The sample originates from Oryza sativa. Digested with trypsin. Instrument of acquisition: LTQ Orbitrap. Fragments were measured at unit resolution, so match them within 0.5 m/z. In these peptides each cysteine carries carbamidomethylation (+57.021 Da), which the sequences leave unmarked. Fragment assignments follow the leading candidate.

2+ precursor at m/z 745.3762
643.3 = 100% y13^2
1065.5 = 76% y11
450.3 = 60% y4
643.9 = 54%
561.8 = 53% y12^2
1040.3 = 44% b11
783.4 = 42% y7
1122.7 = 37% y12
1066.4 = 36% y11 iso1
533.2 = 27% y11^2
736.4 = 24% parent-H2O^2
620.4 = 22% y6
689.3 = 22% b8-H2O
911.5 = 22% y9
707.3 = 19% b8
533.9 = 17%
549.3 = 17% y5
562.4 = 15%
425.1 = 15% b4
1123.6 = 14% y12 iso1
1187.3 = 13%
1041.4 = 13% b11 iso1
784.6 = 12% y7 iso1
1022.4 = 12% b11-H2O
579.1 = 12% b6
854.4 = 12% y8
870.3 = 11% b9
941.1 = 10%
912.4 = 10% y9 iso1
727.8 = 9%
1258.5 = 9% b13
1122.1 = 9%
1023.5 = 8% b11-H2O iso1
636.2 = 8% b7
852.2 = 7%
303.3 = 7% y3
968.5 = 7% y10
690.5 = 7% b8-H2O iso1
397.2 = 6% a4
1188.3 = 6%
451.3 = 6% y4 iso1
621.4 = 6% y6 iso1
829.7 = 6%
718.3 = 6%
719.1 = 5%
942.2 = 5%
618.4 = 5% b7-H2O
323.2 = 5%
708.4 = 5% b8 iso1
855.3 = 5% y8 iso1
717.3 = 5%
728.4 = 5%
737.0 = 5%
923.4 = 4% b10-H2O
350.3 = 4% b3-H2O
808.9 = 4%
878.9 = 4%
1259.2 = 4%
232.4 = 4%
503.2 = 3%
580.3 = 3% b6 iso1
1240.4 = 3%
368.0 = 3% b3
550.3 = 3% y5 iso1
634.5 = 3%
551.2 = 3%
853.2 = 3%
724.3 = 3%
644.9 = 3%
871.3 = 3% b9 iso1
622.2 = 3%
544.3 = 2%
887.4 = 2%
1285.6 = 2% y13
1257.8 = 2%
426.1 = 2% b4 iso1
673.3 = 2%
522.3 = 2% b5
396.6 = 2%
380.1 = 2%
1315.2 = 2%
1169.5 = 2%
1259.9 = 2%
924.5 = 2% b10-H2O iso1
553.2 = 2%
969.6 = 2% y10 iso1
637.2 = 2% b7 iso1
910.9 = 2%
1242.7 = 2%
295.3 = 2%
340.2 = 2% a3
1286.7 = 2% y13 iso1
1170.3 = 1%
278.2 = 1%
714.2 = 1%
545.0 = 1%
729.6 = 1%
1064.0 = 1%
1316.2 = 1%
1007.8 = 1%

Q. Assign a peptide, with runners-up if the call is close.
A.
#1 GFYGPGGAYAVFAGR [0.99]

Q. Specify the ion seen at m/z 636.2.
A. mz=636.2; ion=b7; description=the first 7 residues (GFYGPGG), charge 1+

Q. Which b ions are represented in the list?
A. b3, b4, b5, b6, b7, b8, b9, b11 and b13.